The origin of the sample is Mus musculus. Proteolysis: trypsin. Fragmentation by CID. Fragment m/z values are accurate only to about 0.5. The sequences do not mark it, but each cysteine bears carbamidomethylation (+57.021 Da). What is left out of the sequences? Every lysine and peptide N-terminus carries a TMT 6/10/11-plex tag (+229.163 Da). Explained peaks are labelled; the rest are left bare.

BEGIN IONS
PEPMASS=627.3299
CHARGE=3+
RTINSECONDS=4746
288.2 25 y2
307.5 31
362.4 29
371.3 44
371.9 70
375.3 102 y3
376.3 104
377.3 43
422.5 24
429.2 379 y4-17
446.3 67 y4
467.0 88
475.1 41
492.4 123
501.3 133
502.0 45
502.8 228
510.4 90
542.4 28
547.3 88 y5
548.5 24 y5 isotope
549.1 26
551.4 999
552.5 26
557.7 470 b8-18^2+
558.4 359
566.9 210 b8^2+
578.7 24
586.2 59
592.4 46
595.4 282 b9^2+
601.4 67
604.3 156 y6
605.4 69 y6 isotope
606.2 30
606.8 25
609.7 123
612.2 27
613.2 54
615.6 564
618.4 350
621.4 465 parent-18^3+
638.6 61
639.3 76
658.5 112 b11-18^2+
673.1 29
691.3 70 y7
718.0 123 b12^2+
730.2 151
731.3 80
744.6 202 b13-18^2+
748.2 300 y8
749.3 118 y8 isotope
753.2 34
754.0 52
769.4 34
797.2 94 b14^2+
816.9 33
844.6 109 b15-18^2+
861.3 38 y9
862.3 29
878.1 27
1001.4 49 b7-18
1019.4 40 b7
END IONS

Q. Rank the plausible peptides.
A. EQLMNSSLGSGTASLR
ID confidence: high

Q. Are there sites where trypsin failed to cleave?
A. None present.